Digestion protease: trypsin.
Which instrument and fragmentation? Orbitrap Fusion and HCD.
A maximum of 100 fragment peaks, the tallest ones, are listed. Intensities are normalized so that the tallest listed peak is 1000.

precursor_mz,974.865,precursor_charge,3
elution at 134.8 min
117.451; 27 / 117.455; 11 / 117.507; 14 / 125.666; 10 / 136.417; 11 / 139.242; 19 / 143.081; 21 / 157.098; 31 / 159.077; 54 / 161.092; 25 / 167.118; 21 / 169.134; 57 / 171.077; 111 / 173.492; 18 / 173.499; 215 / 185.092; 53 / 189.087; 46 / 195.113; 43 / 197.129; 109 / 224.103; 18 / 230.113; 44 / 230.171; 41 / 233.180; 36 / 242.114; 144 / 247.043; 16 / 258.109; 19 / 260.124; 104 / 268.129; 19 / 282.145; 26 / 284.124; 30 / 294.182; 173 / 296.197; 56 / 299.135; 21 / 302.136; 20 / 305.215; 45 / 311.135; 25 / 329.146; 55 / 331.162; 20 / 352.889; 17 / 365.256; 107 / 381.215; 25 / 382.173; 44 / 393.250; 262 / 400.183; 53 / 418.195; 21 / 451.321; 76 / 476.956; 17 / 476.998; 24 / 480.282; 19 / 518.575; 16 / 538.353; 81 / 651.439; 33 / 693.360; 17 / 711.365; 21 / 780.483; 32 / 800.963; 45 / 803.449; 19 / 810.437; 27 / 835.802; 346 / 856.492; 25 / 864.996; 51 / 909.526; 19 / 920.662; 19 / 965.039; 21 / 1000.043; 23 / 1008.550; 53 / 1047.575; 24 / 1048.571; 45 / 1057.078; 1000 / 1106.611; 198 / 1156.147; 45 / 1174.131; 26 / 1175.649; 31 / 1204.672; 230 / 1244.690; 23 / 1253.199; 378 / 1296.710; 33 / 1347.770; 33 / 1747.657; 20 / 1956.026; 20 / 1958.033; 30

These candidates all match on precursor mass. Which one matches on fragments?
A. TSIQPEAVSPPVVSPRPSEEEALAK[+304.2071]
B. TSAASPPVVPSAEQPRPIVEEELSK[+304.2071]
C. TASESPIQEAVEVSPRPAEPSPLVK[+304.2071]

Result: B, TSAASPPVVPSAEQPRPIVEEELSK[+304.2071]. Matched fragment ions of the b and y series: 2 for A, 22 for B and 3 for C.

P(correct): 99%
Matched peaks: 143.081: internal AA, 157.098: internal SP-CO, 159.077: internal SA, 161.092: a2, 167.118: internal PP-CO, 169.134: internal PV-CO, 171.077: b2-H2O, 185.092: internal SP, 189.087: b2, 195.113: internal PP, 197.129: internal PV, 230.113: internal SAA, 242.114: b3-H2O, 258.109: internal EQ, 260.124: b3, 282.145: internal SPP, 294.182: internal PPV, 296.197: internal PVV, 305.215: whole tag, 311.135: internal AEQ-H2O, 329.146: internal AEQ, 331.162: b4, 381.215: internal SPPV, 393.250: internal PPVV, 400.183: b5-H2O, 418.195: b5, 451.321: y1, 480.282: internal PVVPS, 538.353: y2, 651.439: y3, 693.360: b8-H2O, 711.365: b8, 780.483: y4, 800.963: y11++, 810.437: b9, 864.996: y12++, 909.526: y5, 965.039: y14++, 1000.043: y15-NH3++, 1008.550: y15++, 1048.571: y16-NH3++, 1057.078: y16++, 1106.611: y17++, 1156.147: y18++, 1204.672: y19++, 1244.690: y20-NH3++, 1253.199: y20++, 1296.710: y21++, 1347.770: y9